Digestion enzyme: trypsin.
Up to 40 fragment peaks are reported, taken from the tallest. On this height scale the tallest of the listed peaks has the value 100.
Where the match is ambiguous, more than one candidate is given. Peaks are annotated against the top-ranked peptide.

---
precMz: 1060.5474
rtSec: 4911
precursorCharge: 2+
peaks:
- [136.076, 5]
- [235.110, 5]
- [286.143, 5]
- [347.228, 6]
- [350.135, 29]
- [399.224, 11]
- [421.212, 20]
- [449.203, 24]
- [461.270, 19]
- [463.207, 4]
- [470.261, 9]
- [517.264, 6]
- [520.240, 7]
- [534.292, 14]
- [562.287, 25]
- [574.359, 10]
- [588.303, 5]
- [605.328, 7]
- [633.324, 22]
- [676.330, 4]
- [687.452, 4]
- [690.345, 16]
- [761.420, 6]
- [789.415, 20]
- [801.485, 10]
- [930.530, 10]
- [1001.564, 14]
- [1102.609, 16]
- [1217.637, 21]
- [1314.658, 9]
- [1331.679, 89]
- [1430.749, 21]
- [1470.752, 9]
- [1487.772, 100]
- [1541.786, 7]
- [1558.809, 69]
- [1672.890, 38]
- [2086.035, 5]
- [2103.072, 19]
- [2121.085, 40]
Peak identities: 347.228 y3; 461.270 y4; 574.359 y5; 801.485 y7; 930.530 y8; 1001.564 y9; 1102.609 y10; 1217.637 y11; 1331.679 y12; 1430.749 y13; 1487.772 y14; 1558.809 y15; 235.110 b2; 350.135 b3; 449.203 b4; 562.287 b5; 633.324 b6; 690.345 b7; 789.415 b8; 1314.658 y12-NH3; 1470.752 y14-NH3; 1541.786 y15-NH3; 421.212 a4; 534.292 a5; 605.328 a6; 761.420 a8; 399.224 internal ADVL; 470.261 internal ENLI; 136.076 imm. Y
Matches: {"YADVLAGVNDTAENLINSIK": "secure"}
Mods: none
Elemental formula: C92H150N24O33
Calculated monoisotopic mass: 2119.0797 Da
Mass error: +0.3 ppm
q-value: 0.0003
Precursor neutral mass: 2119.080 Da
Residues whose order the peaks leave open: Y1-A2, N14-L15, S18-K20